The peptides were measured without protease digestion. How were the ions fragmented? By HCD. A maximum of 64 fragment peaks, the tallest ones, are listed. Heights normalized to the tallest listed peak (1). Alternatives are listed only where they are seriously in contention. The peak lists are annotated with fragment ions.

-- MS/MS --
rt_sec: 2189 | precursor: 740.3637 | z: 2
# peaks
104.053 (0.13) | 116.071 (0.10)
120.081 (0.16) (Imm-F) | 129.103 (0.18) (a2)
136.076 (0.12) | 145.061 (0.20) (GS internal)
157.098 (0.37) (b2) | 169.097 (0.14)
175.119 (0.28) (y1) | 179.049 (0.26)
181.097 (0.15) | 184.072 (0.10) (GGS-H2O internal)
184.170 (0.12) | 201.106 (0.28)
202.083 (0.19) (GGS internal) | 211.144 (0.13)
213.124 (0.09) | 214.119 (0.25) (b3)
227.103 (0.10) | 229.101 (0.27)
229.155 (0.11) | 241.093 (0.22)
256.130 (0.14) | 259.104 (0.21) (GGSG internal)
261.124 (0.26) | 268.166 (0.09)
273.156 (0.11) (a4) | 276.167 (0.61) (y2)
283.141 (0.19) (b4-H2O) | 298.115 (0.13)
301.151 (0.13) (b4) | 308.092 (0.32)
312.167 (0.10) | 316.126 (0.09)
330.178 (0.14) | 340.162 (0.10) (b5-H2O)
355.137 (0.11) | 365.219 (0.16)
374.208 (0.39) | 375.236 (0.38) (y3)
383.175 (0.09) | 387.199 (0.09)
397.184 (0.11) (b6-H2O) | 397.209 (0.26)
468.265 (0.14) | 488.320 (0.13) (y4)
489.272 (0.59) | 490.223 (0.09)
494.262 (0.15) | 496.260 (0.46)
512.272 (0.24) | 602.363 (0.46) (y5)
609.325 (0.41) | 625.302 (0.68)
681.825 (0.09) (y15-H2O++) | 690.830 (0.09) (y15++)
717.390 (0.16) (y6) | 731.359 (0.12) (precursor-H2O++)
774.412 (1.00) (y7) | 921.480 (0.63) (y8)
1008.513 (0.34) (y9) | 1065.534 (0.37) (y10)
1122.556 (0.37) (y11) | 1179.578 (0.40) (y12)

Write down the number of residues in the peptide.
The peptide is 16 residues long.

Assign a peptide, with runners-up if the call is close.
VGGSGGGSFGDNLVTR (almost certain)

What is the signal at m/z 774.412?
It is y7 at m/z 774.412: the last 7 residues (GDNLVTR), charge 1+.